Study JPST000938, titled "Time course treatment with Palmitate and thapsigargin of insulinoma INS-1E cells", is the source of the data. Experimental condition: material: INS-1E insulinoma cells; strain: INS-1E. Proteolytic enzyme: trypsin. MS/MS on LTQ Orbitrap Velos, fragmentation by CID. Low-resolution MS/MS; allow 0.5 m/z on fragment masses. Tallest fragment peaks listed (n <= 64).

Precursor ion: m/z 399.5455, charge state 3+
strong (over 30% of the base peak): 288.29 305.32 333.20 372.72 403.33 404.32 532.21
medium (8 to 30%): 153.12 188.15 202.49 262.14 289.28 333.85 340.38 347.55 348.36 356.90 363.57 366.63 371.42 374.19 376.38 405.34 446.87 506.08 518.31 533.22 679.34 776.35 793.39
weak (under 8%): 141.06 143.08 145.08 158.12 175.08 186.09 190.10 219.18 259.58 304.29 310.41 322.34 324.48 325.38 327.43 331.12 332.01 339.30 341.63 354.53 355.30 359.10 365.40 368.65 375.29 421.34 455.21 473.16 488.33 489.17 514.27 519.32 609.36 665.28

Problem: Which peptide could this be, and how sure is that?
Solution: [+304.2054]-VNM[+15.9949]EDLR
Confidence: very high

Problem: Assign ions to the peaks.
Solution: b(1) 404.32, y(2) 288.29, y(4) 532.21, b(3) 2+ 333.20, y(3) 403.33, y(5) 2+ 340.38, b(2) 518.31, b(1) isotope 405.34, y(4) isotope 533.22, y(6) 793.39, a(1) 376.38, y(5) 679.34, b(4)-H2O or y(6)-NH3 776.35, y(1) 175.08, b(2) isotope 519.32, y(1)-NH3 158.12, b(3) 665.28

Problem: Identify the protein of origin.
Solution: Septin-8 (Septin8, B0BNF1, Rattus norvegicus), residues 283 to 289 (shared; other genes: 1).

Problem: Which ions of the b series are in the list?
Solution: b1, b2 and b3.